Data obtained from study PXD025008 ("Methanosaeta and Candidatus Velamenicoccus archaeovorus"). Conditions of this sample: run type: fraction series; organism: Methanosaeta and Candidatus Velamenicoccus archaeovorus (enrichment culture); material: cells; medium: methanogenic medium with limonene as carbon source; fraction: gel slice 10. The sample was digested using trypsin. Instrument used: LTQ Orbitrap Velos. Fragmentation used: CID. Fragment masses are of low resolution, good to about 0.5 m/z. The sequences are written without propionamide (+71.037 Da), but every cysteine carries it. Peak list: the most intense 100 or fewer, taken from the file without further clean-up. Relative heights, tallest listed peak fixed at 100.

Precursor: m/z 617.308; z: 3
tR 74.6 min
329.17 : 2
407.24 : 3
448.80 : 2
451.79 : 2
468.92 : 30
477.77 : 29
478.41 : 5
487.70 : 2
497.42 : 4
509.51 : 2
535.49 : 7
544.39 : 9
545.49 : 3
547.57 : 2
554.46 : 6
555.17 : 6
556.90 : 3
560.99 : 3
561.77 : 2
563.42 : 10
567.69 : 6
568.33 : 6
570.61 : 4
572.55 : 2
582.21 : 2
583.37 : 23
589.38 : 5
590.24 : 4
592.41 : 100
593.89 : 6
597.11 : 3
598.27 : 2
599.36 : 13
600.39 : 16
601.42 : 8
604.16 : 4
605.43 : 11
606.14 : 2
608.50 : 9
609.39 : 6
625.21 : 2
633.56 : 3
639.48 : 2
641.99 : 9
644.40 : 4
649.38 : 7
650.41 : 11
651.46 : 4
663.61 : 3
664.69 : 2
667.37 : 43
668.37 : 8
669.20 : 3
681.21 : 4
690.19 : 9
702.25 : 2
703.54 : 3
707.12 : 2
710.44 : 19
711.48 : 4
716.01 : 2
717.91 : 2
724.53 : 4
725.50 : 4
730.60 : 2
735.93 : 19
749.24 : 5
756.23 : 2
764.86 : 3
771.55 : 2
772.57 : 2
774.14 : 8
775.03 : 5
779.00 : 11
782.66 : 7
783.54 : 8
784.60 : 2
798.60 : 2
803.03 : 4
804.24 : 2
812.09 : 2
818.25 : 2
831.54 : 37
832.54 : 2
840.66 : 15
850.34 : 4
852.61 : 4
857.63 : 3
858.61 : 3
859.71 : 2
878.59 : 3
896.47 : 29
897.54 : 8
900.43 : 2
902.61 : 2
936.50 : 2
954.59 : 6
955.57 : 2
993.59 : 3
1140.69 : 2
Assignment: GIGGPWVGGDPFTSDIFK, probability 99%
PTMs: none; Intensity explained: 49%; Backbone bonds with an ion: 9 of 17; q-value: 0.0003; Observed mass: 1848.902 Da; Residues whose order the peaks leave open: G1-I2, G3-W6, G9-D10, T13-D15, F17-K18
Annotated peaks: 407.24 y3 +IFK, 710.44 y6 +TSD, 954.59 y8 +PF, 477.77 y8++, 592.41 y11++ +GGD, 641.99 y12++ +V, 840.66 y16++, 568.33 b6, 667.37 b7 +V, 724.53 b8 +G, 896.47 b10 +GD, 993.59 b11 +P, 779.00 b16++, 583.37 y11-H2O++, 831.54 y16-H2O++, 668.37 b7 isotope, 711.48 y6 isotope, 897.54 b10 isotope, 955.57 y8 isotope